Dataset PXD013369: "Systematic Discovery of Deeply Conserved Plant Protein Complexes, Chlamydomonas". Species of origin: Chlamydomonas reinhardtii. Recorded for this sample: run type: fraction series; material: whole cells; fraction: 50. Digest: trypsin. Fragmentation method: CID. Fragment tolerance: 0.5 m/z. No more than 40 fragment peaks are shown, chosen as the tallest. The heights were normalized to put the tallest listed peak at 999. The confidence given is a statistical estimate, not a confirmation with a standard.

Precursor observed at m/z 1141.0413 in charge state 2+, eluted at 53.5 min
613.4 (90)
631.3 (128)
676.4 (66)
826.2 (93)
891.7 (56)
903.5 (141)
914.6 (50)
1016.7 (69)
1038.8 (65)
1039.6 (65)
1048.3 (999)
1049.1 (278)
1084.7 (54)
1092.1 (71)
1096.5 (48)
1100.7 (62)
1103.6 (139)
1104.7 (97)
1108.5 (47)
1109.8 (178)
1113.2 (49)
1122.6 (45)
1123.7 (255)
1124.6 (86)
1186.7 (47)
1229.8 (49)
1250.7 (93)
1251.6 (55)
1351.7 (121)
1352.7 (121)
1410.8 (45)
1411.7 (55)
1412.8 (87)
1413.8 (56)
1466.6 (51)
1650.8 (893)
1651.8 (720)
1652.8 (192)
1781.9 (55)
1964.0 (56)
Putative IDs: {"VSPESMPSDTFSLNIDEIGSR": "near certain"}
Modified residues: none | Chemical formula: C96H153N25O37S | Theoretical neutral mass: 2280.0580 Da | Precursor error: +4.4 ppm | Bond coverage: 10 of 20 | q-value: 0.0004 | Source protein: Uncharacterized protein (CHLRE_16g680150v5, A0A2K3CV55) | Protein positions: 1324-1344 | Neutral mass: 2280.068 Da | Stretches of unproven order: V1-S2, P3-S5, P7-S8, N14-I15, D16-R21
Fragment ions: 613.4 -> b6-H2O, 631.3 -> b6, 676.4 -> y6, 826.2 -> y15++, 891.7 -> y16++, 903.5 -> y8, 1016.7 -> y9, 1048.3 -> y19++, 1103.6 -> y10, 1104.7 -> y10 iso1, 1250.7 -> y11, 1251.6 -> y11 iso1, 1351.7 -> y12, 1352.7 -> y12 iso1, 1466.6 -> y13, 1650.8 -> y15, 1651.8 -> y15 iso1, 1781.9 -> y16